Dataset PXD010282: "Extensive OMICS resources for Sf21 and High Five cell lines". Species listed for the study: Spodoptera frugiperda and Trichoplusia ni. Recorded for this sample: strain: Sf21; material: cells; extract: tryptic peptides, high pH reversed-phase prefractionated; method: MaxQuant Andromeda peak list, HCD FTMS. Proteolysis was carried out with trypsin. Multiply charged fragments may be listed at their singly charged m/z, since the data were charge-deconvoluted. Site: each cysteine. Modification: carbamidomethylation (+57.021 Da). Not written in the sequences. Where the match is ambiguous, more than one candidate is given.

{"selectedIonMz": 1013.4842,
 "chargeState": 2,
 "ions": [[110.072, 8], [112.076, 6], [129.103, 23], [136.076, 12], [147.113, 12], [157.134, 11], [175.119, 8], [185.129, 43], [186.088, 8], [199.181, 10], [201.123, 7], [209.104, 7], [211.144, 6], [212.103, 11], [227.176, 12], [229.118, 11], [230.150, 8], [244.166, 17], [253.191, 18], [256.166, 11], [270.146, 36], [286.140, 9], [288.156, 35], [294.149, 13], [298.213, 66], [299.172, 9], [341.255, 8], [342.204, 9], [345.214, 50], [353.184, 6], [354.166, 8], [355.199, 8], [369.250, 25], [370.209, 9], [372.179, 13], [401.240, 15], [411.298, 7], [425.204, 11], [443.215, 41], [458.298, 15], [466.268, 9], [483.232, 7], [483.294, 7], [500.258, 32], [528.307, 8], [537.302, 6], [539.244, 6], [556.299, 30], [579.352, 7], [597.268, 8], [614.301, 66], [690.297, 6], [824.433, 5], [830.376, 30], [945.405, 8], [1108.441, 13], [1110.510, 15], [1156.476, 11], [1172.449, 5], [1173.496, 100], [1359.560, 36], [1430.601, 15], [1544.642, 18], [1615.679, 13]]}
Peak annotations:
175.12 → y1+ +R
500.26 → y4+ +PNN
614.30 → y5+ +N
830.38 → y7+ +TD
945.41 → y8+ +D
1173.50 → y10+ +PM
1359.56 → y12+ +GE
1430.60 → y13+ +A
1544.64 → y14+ +N
1615.68 → y15+ +A
185.13 → b2+ +LA
298.21 → b3+ +I
411.30 → b4+ +L
483.23 → y4-NH3+
1156.48 → y10-NH3+
579.35 → b6-NH3+
157.13 → a2+
186.09 → int AN
199.18 → int IL-CO
212.10 → int NP
227.18 → int IL
299.17 → int LAN
369.25 → int AILA
370.21 → int LANA
Shortlist:
1) LAILANAGEPMDTDNPNNR [firm, 99%]
Chemical formula: C83H136N26O31S; Calculated monoisotopic mass: 2024.9586 Da; Precursor error: -2.3 ppm; Backbone bonds with an ion: 12 of 18; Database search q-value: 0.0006; Observed mass: 2024.954 Da; Stretches of unproven order: L1-A2, G8-E9, P10-M11, T13-D14, P16-N18